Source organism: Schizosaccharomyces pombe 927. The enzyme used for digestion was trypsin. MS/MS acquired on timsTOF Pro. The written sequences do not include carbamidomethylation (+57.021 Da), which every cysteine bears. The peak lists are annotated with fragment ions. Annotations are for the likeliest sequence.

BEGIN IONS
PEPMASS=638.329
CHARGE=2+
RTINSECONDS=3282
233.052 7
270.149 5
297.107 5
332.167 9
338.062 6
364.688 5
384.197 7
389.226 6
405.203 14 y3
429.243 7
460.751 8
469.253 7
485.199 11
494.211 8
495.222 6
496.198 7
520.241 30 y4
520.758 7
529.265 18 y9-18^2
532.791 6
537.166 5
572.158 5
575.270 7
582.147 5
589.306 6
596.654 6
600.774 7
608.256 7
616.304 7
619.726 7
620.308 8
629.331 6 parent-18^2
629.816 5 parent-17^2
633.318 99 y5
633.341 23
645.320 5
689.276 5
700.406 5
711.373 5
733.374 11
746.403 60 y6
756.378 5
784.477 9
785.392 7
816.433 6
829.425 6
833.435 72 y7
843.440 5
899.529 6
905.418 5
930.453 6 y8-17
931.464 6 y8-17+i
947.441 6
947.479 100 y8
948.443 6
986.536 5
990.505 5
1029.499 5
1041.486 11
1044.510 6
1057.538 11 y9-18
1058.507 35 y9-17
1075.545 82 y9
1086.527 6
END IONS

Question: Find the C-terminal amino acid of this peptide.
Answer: It is arginine (R).

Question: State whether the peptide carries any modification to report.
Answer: No, none to report.

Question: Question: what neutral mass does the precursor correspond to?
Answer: (m/z − 1.00728) × 2 = 1274.643 Da.

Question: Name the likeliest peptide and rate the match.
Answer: SLQNSIIDTER
ID confidence: very strong, 99%

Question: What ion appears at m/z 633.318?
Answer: The ion y5 accounts for m/z 633.318: the last 5 residues (IDTER), charge 1+.

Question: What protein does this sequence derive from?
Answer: Heavy metal tolerance protein (hmt1, Q02592), residues 547 to 557.

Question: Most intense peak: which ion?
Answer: The peak at m/z 947.479 comes from y8, that is, the last 8 residues (NSIIDTER), charge 1+.